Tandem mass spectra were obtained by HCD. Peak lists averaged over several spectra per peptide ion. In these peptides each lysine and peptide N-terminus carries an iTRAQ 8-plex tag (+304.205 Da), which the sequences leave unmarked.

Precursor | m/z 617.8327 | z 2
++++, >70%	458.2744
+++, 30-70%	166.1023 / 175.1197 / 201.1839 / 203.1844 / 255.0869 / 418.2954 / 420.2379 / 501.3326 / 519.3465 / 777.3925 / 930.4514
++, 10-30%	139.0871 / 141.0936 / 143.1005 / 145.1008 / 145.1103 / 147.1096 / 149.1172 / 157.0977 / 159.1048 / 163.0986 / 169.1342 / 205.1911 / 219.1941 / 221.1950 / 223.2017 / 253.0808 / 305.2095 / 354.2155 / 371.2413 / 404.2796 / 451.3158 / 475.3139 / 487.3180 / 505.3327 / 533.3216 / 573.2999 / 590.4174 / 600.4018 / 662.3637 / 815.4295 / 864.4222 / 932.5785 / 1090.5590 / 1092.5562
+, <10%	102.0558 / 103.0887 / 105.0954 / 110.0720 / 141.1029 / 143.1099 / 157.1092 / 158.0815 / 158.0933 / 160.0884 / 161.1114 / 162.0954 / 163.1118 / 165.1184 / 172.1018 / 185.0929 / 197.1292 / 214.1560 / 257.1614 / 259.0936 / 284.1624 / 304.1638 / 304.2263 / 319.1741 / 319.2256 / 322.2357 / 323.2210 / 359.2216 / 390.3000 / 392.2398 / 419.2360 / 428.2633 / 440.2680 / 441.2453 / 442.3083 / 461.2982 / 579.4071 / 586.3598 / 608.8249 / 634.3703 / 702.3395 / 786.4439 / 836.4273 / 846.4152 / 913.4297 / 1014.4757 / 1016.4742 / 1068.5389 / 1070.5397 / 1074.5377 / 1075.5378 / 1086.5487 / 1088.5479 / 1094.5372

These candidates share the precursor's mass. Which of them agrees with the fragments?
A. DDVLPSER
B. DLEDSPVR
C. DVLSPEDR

Answer: B

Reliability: high, 99%
Labelled peaks:
| m/z | ion |
|---|---|
| 102.0558 | immonium E |
| 157.1092 | y1-H2O |
| 158.0933 | y1-NH3 |
| 175.1197 | y1 |
| 257.1614 | y2-NH3 |
| 284.1624 | int. SPV |
| 305.2095 | whole tag |
| 354.2155 | y3-NH3 |
| 371.2413 | y3 |
| 392.2398 | a1 |
| 420.2379 | b1 |
| 440.2680 | y4-H2O |
| 441.2453 | y4-NH3 |
| 458.2744 | y4 |
| 505.3327 | a2 |
| 533.3216 | b2 |
| 573.2999 | y5 |
| 608.8249 | precursor-H2O(2+) |
| 634.3703 | a3 |
| 662.3637 | b3 |
| 702.3395 | y6 |
| 777.3925 | b4 |
| 815.4295 | y7 |
| 836.4273 | a5 |
| 846.4152 | b5-H2O |
| 864.4222 | b5 |